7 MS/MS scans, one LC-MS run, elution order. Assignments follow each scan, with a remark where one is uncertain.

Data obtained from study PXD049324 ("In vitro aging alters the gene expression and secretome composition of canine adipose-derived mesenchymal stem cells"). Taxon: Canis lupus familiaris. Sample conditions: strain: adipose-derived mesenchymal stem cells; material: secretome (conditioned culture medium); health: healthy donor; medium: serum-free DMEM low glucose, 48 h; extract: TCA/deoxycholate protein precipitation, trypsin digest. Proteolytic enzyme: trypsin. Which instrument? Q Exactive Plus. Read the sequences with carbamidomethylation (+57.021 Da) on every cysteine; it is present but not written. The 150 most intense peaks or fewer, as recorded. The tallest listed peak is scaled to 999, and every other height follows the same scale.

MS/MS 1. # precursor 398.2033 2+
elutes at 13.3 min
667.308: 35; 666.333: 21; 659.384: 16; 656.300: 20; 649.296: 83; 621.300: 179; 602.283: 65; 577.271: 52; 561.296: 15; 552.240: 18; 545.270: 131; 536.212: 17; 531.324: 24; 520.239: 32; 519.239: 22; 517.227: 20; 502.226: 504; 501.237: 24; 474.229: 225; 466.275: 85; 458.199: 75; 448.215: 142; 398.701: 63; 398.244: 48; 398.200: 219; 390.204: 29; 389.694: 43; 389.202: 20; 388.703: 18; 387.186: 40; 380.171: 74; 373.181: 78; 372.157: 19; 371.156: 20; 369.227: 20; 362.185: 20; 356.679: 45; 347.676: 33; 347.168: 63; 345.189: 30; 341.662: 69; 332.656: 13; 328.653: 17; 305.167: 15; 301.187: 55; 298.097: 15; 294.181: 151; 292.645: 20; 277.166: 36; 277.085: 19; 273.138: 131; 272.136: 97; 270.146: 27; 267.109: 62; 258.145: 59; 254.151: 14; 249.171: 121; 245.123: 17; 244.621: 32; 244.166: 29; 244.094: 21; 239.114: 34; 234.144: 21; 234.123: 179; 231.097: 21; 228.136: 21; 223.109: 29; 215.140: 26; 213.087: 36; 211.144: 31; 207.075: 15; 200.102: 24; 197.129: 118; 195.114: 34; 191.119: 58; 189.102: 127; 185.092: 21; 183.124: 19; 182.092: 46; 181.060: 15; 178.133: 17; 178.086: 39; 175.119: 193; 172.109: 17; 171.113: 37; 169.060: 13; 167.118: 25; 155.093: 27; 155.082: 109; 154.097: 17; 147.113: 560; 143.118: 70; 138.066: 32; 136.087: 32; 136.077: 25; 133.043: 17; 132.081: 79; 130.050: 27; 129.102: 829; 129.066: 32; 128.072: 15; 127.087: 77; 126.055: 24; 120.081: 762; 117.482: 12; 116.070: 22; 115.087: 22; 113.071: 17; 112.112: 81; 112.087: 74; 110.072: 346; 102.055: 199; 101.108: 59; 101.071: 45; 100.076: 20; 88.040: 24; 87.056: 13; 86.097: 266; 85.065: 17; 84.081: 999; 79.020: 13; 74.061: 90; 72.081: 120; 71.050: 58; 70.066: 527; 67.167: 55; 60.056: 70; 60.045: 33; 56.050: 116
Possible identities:
- KFNGDSK (confidence 40%)
Assigned peaks: 147.11 -> y(1) +K; 234.14 -> y(2) +S; 520.24 -> y(5) +NGD; 667.31 -> y(6) +F; 649.30 -> b(6); 129.10 -> y(1)-H2O; 502.23 -> y(5)-H2O; 101.11 -> a(1); 621.30 -> a(6); 389.20 -> precursor-H2O++; 389.69 -> precursor-NH3++; 60.05 -> immonium S; 84.08 -> immonium K-NH3; 87.06 -> immonium N; 88.04 -> immonium D; 120.08 -> immonium F

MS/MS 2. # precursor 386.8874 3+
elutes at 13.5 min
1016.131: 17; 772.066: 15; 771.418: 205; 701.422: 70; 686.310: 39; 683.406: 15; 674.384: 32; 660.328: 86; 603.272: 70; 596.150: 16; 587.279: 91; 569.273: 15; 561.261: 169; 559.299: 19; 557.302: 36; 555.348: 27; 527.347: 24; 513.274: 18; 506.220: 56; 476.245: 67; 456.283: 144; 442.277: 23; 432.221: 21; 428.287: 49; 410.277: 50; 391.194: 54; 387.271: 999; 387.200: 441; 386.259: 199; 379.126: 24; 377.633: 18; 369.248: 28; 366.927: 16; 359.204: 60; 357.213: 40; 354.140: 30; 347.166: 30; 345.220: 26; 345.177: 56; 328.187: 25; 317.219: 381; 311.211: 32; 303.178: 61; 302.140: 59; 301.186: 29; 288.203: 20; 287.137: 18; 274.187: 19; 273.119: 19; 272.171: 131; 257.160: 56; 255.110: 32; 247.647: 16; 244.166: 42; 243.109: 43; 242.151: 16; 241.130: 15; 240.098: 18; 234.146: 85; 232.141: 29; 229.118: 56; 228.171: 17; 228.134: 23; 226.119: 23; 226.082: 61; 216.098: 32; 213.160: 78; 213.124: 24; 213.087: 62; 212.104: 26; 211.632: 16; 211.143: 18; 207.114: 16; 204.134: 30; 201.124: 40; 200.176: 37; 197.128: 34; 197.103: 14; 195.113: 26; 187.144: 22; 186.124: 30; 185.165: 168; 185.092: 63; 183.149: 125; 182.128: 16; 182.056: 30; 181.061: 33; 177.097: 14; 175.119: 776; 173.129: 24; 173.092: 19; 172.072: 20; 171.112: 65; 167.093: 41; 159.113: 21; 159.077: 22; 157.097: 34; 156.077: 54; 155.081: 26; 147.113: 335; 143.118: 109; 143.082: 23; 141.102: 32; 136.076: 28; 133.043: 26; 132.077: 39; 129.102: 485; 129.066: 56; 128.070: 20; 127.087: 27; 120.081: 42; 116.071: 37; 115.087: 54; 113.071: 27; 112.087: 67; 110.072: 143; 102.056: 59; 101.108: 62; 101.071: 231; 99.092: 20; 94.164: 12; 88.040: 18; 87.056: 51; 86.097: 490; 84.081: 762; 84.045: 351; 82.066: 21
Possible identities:
- KVEVVQNQSK (confidence 90%)
PTMs: none
Error: -0.1 ppm
Taxon: Canis lupus
Stretches of unproven order: K1-V2, N7-Q8
Assigned peaks: 147.11 -> y(1) +K; 234.15 -> y(2) +S; 476.25 -> y(4) +NQ; 228.17 -> b(2) +KV; 357.21 -> b(3) +E; 456.28 -> b(4) +V; 555.35 -> b(5) +V; 683.41 -> b(6) +Q; 129.10 -> y(1)-H2O; 345.18 -> y(3)-NH3; 173.09 -> y(3)-NH3++; 587.28 -> y(5)-NH3; 211.14 -> b(2)-NH3; 101.11 -> a(1); 200.18 -> a(2); 428.29 -> a(4); 84.05 -> immonium E-H2O; 84.08 -> immonium K-NH3; 87.06 -> immonium N; 101.07 -> immonium Q; 102.06 -> immonium E

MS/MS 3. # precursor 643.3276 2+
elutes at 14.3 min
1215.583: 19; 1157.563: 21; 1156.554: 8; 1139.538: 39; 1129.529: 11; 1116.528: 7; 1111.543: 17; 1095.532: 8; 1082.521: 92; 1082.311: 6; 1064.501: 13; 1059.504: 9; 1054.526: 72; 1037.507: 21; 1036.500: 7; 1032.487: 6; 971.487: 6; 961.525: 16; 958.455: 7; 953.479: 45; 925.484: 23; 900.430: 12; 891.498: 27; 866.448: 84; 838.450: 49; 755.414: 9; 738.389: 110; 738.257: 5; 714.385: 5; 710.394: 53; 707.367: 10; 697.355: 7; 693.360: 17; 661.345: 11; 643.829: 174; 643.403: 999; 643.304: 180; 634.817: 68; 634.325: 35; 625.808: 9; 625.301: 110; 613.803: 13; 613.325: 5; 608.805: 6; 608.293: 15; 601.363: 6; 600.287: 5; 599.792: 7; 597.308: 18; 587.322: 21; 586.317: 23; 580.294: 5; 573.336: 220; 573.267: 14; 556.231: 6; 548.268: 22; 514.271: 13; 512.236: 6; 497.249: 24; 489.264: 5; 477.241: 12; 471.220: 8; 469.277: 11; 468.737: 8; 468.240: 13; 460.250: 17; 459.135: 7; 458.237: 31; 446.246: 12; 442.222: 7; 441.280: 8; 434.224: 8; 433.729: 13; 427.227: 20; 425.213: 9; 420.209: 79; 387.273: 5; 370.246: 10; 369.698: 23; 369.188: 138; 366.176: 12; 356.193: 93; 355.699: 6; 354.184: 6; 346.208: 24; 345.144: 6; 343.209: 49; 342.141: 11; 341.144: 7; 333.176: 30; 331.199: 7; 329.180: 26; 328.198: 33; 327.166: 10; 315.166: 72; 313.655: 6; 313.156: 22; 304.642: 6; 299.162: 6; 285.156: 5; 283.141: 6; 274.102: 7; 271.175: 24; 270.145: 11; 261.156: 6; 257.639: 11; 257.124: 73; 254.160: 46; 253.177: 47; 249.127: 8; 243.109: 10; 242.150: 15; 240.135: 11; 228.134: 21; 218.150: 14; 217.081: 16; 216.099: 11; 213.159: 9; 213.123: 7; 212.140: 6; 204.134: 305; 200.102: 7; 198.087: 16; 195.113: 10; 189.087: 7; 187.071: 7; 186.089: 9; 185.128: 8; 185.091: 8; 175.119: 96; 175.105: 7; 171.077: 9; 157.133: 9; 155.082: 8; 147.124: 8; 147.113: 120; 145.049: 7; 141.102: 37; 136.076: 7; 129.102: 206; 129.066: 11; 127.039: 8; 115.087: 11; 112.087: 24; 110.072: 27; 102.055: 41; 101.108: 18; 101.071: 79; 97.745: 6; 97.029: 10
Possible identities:
- RPDQQLQSEGK (confidence 99%)
PTMs: none
Error: -1.2 ppm
Taxon: Canis lupus
Stretches of unproven order: R1-P2
Assigned peaks: 147.11 -> y(1) +K; 204.13 -> y(2) +G; 333.18 -> y(3) +E; 420.21 -> y(4) +S; 548.27 -> y(5) +Q; 661.35 -> y(6) +L; 1032.49 -> y(9) +DQQ; 254.16 -> b(2) +RP; 369.19 -> b(3) +D; 497.25 -> b(4) +Q; 625.30 -> b(5) +Q; 313.16 -> b(5)++; 738.39 -> b(6) +L; 369.70 -> b(6)++; 866.45 -> b(7) +Q; 433.73 -> b(7)++; 953.48 -> b(8) +S; 477.24 -> b(8)++; 1082.52 -> b(9) +E; 1139.54 -> b(10) +G; 129.10 -> y(1)-H2O; 315.17 -> y(3)-H2O; 1111.54 -> y(10)-H2O; 304.64 -> b(5)-NH3++; 425.21 -> b(7)-NH3++; 468.24 -> b(8)-H2O++; 1064.50 -> b(9)-H2O; 597.31 -> a(5); 710.39 -> a(6); 838.45 -> a(7); 925.48 -> a(8); 1054.53 -> a(9); 634.33 -> precursor-H2O++; 634.82 -> precursor-NH3++; 187.07 -> int EG; 189.09 -> int SE-CO; 198.09 -> int QS-H2O; 216.10 -> int QS; 217.08 -> int SE; 242.15 -> int QL; 257.12 -> int QQ; 274.10 -> int SEG; 329.18 -> int LQS; 341.14 -> int PDQ; 101.07 -> immonium Q; 101.11 -> immonium K; 102.06 -> immonium E; 112.09 -> immonium R-NH3; 313.66 -> b(5)++ isotope; 468.74 -> b(8)-H2O++ isotope

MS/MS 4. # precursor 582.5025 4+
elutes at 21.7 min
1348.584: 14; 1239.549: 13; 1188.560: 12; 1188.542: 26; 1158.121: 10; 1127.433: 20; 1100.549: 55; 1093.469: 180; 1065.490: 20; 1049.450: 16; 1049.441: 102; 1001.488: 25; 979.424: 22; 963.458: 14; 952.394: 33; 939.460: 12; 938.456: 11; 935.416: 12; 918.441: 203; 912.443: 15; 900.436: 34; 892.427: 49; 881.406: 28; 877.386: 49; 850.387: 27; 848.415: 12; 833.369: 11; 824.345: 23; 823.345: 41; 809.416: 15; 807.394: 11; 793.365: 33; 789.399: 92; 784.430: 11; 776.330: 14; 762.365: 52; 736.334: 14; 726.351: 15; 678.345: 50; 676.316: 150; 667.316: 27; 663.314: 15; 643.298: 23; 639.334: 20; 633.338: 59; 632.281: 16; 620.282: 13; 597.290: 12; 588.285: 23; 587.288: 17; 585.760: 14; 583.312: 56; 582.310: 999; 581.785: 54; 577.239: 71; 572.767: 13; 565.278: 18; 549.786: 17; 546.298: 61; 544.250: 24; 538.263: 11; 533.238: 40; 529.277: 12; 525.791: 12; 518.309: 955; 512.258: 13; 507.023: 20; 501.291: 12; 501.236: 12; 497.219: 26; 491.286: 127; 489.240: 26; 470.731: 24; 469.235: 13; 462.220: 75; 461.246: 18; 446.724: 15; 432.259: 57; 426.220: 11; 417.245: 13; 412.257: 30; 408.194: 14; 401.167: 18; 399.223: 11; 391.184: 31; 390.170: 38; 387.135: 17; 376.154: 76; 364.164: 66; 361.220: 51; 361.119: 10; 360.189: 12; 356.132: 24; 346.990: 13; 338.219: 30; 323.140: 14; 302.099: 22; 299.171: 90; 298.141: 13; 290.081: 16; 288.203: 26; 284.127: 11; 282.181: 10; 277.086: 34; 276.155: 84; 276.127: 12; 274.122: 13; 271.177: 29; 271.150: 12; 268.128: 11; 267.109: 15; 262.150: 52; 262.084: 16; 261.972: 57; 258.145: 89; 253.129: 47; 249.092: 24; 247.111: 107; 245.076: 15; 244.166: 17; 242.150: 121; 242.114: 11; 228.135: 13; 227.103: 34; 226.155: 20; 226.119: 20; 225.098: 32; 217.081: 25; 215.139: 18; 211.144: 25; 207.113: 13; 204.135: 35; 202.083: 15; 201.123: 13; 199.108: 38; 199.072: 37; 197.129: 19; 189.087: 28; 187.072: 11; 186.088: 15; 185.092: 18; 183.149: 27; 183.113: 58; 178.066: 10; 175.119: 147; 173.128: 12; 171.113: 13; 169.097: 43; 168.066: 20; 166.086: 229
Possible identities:
- PKHEFSVDM(ox)TCEGCSNAVSR (confidence 90%)
PTMs: oxidation on M9
Error: +1.4 ppm
Stretches of unproven order: P1-K2, H3-F5, V7-D8
Assigned peaks: 175.12 -> y(1) +R; 262.15 -> y(2) +S; 361.22 -> y(3) +V; 432.26 -> y(4) +A; 546.30 -> y(5) +N; 633.34 -> y(6) +S; 793.37 -> y(7) +C; 850.39 -> y(8) +G; 979.42 -> y(9) +E; 226.16 -> b(2) +PK; 639.33 -> b(5) +HEF; 726.35 -> b(6) +S; 470.73 -> b(8)++ +VD; 544.25 -> b(9)++ +M(ox); 1188.54 -> b(10) +T; 1348.58 -> b(11) +C; 529.28 -> y(5)-NH3; 776.33 -> y(7)-NH3; 833.37 -> y(8)-NH3; 462.22 -> b(8)-NH3++; 585.76 -> b(10)-H2O++
Another precursor seems to contribute: VM(ox)EIVDADEK [z=2] - 247.11 -> b(2); 276.16 -> y(2); 376.15 -> b(3); 391.18 -> y(3); 489.24 -> b(4); 676.32 -> y(6); 789.40 -> y(7); 918.44 -> y(8)

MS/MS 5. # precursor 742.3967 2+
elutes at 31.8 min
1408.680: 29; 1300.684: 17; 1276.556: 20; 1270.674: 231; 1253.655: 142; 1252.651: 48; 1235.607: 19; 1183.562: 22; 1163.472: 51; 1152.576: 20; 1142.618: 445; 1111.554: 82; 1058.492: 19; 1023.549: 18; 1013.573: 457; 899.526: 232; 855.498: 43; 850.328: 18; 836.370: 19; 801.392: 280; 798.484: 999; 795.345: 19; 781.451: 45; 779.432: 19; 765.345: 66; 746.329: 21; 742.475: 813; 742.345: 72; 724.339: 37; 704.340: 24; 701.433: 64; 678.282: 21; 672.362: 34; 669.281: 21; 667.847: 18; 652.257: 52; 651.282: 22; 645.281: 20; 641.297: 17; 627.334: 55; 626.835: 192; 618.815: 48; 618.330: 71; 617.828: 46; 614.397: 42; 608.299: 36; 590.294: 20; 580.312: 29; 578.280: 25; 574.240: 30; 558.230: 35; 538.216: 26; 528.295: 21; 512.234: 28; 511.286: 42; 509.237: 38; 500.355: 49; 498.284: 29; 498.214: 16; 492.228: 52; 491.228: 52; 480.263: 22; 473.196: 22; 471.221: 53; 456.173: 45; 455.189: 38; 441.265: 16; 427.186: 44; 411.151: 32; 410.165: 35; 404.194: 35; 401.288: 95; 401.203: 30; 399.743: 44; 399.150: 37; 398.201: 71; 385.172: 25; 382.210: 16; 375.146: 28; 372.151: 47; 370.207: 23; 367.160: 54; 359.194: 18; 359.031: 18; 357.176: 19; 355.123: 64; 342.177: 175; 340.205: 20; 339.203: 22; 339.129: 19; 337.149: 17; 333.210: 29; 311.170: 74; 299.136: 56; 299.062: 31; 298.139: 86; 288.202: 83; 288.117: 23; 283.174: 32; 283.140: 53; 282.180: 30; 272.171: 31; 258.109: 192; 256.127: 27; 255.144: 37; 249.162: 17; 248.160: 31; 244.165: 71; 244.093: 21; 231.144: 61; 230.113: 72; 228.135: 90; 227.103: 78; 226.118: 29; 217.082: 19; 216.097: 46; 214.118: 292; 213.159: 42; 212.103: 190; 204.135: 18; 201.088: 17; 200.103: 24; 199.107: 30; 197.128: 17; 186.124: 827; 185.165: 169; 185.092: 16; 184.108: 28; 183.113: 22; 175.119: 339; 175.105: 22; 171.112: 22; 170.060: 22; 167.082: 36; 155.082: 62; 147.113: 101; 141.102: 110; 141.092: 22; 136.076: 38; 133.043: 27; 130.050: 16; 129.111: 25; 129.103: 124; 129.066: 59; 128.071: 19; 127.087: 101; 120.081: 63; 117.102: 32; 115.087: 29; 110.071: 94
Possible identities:
- NVQENTPSNVLIR (confidence 99%)
PTMs: none
Error: -0.1 ppm
Taxon: Canis lupus
Stretches of unproven order: N1-V2
Assigned peaks: 175.12 -> y(1) +R; 288.20 -> y(2) +I; 401.29 -> y(3) +L; 500.36 -> y(4) +V; 614.40 -> y(5) +N; 701.43 -> y(6) +S; 798.48 -> y(7) +P; 399.74 -> y(7)++; 899.53 -> y(8) +T; 1013.57 -> y(9) +N; 1142.62 -> y(10) +E; 1270.67 -> y(11) +Q; 214.12 -> b(2) +NV; 342.18 -> b(3) +Q; 471.22 -> b(4) +E; 781.45 -> y(7)-NH3; 441.27 -> y(8)-H2O++; 498.28 -> y(9)-H2O++; 1252.65 -> y(11)-H2O; 1253.66 -> y(11)-NH3; 626.84 -> y(11)-H2O++; 669.28 -> b(6)-NH3; 765.35 -> b(7)-H2O; 186.12 -> a(2); 167.08 -> int PS-H2O; 171.11 -> int TP-CO; 185.09 -> int PS; 185.17 -> int VL-CO; 199.11 -> int TP; 213.16 -> int VL; 216.10 -> int NT; 228.14 -> int VQ; 230.11 -> int QE-CO; 244.09 -> int EN; 258.11 -> int QE; 299.14 -> int PSN; 357.18 -> int VQE; 372.15 -> int QEN; 398.20 -> int PSNV; 473.20 -> int QENT; 511.29 -> int PSNVL; 627.33 -> y(11)-H2O++ isotope

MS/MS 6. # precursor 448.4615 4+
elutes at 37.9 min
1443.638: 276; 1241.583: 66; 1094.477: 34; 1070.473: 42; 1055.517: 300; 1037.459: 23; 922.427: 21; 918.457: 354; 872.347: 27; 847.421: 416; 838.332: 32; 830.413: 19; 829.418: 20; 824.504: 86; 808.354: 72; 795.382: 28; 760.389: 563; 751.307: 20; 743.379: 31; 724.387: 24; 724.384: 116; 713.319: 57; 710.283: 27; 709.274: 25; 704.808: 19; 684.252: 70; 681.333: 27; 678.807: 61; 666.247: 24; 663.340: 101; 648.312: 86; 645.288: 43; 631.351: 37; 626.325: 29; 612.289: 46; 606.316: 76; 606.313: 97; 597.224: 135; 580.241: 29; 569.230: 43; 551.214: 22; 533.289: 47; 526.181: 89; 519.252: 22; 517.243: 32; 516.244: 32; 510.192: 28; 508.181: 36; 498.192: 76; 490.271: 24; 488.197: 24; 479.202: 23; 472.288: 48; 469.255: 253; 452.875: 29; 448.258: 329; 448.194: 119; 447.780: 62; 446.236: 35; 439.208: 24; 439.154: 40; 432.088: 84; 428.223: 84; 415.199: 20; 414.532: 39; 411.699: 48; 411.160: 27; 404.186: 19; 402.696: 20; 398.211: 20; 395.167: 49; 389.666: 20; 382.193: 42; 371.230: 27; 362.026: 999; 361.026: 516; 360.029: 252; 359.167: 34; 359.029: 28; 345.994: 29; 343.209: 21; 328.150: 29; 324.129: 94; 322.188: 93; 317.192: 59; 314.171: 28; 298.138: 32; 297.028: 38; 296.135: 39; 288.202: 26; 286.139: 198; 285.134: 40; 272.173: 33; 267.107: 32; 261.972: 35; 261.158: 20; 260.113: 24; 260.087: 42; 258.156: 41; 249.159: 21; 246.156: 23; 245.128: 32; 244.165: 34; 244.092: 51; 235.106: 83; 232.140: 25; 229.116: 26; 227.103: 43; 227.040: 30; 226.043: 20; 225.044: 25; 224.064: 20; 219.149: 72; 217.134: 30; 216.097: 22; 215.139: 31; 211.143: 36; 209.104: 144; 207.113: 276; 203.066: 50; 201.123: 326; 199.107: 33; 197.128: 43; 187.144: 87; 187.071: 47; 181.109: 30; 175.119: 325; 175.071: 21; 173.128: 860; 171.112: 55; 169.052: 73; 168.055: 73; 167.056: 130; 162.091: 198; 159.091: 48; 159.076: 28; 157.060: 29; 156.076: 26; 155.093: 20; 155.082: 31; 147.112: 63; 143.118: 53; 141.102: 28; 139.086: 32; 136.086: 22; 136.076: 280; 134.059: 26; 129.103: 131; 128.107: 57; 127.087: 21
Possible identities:
- FSLSDGEHASPGHFFR (confidence 99%)
PTMs: none
Error: -0.2 ppm
Stretches of unproven order: F1-S2, G6-E7
Assigned peaks: 175.12 -> y(1) +R; 322.19 -> y(2) +F; 469.26 -> y(3) +F; 606.32 -> y(4) +H; 663.34 -> y(5) +G; 760.39 -> y(6) +P; 847.42 -> y(7) +S; 918.46 -> y(8) +A; 1055.52 -> y(9) +H; 1241.58 -> y(11) +GE; 414.53 -> y(11)+++; 678.81 -> y(12)++ +D; 452.88 -> y(12)+++; 1443.64 -> y(13) +S; 235.11 -> b(2) +FS; 829.42 -> y(7)-H2O; 519.25 -> y(9)-H2O++; 612.29 -> y(11)-H2O++; 713.32 -> y(13)-H2O++; 207.11 -> a(2); 260.09 -> int SDG; 296.14 -> int HAS; 324.13 -> int GEH; 395.17 -> int GEHA; 439.15 -> int DGEH; 439.21 -> int PGHF

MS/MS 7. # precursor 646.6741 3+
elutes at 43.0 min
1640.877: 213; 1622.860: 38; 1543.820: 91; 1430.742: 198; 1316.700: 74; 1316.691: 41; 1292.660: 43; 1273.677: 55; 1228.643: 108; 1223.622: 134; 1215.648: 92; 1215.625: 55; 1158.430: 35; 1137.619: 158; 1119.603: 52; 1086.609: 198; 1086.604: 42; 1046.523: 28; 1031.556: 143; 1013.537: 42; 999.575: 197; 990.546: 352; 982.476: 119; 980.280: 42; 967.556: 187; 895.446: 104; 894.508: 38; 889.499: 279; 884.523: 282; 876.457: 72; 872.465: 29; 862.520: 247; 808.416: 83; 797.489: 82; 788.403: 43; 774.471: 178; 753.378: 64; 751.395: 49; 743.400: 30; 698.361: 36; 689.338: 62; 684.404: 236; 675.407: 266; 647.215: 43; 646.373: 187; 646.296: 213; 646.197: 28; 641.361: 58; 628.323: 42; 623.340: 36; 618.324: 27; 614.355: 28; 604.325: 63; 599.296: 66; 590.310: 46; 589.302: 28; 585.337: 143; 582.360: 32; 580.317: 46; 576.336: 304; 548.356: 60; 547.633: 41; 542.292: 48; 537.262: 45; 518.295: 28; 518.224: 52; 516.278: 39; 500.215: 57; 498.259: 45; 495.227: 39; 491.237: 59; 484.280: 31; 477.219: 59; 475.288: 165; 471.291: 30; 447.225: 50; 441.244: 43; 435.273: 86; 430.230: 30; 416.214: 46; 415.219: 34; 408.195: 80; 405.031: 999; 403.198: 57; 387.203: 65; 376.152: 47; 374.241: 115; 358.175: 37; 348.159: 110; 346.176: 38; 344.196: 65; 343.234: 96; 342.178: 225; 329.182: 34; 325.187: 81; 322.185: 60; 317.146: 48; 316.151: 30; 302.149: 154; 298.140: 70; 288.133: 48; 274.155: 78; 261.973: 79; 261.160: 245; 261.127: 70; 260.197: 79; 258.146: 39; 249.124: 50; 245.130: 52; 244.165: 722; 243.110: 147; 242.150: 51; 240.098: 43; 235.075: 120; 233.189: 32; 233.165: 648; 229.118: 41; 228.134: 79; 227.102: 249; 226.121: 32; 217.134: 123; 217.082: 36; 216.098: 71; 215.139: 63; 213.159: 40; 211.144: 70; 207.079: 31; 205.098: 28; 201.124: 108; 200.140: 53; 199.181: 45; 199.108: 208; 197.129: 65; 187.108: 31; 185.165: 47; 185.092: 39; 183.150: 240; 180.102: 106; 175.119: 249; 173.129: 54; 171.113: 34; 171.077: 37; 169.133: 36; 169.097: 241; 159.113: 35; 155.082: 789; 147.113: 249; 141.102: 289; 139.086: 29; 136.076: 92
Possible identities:
- APEPINTESHSVQILFR (confidence 99%)
PTMs: none
Error: -0.1 ppm
Taxon: Canis lupus
Stretches of unproven order: A1-P2, S11-Q13
Assigned peaks: 175.12 -> y(1) +R; 322.19 -> y(2) +F; 435.27 -> y(3) +L; 548.36 -> y(4) +I; 862.52 -> y(7) +SVQ; 999.58 -> y(8) +H; 1086.61 -> y(9) +S; 1215.65 -> y(10) +E; 1316.70 -> y(11) +T; 1430.74 -> y(12) +N; 1543.82 -> y(13) +I; 1640.88 -> y(14) +P; 547.63 -> y(14)+++; 169.10 -> b(2) +AP; 298.14 -> b(3) +E; 1622.86 -> y(14)-H2O; 876.46 -> y(15)-H2O++; 141.10 -> a(2)
Another precursor seems to contribute: GPFTDVVTTNLK [z=2] - 147.11 -> y(1); 155.08 -> b(2); 260.20 -> y(2); 302.15 -> b(3); 374.24 -> y(3); 403.20 -> b(4); 475.29 -> y(4); 518.22 -> b(5); 576.34 -> y(5); 675.41 -> y(6); 774.47 -> y(7); 889.50 -> y(8); 990.55 -> y(9); 1137.62 -> y(10)